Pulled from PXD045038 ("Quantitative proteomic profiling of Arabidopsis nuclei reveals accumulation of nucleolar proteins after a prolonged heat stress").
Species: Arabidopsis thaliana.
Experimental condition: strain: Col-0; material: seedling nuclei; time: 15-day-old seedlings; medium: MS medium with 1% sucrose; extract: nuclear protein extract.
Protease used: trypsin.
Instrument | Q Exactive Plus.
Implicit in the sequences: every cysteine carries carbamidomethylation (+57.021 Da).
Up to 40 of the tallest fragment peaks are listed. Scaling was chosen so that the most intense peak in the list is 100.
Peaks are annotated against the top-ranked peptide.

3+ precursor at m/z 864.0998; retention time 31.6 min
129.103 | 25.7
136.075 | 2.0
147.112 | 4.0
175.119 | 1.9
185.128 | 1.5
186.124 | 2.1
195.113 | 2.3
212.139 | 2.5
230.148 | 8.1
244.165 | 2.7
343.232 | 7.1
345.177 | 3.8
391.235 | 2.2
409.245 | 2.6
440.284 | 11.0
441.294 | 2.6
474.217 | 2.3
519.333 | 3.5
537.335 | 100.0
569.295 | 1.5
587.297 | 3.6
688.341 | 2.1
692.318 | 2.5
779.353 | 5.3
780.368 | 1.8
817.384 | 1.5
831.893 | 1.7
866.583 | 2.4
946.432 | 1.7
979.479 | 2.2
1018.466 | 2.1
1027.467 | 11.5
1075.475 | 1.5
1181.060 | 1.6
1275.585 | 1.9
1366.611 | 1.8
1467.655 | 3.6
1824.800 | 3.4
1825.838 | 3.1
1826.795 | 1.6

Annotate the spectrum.
537.335  y5
129.103  y1-H2O
1027.467  b18++
440.284  y4
230.148  b2
343.232  y3
147.112  y1
345.177  b3
587.297  b5
1825.838  b16
212.139  b2-H2O
195.113  internal PP
474.217  b4
391.235  internal PPPV
186.124  internal GK
688.341  b6
1018.466  b18-H2O++
136.075  Y immonium
1275.585  b11
831.893  b15++
946.432  b8
1181.060  y21++
817.384  b7
1075.475  b9
569.295  b5-H2O

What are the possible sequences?
* TKDELTEEESLSGKDYLDPPPVK (0.99)

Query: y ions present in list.
y1, y3, y4, y5 and y21.

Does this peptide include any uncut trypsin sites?
The sequence shows 2: after K2 and K14.